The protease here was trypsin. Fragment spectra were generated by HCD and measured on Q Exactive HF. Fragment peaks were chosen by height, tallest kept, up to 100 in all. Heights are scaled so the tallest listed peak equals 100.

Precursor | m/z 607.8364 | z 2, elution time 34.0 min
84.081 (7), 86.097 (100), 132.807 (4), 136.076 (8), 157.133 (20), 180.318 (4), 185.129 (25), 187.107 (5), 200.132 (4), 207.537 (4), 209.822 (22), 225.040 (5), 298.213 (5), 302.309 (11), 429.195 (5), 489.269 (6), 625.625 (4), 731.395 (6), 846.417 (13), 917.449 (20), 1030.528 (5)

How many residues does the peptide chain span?
Peptide length = 11 residues.

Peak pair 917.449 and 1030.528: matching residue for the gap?
The observed gap, 113.079, agrees with the residue mass of leucine or isoleucine (L/I), 113.084.

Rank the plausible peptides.
LAIADEIDQVK
P(correct): 99%

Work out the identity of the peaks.
- 86.097: L/I immonium
- 185.129: b(2)
- 157.133: a(2)
- 917.449: y(8)
- 846.417: y(7)
- 84.081: K-NH3 immonium
- 731.395: y(6)
- 489.269: y(4)
- 1030.528: y(9)
- 298.213: b(3)
- 429.195: int IADE

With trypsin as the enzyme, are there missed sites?
The peptide contains none.

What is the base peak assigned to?
The ion L/I immonium accounts for m/z 86.097: the immonium ion of leucine or isoleucine.

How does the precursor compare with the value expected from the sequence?
Theoretical m/z = 607.8350, thus error = +2.3 ppm.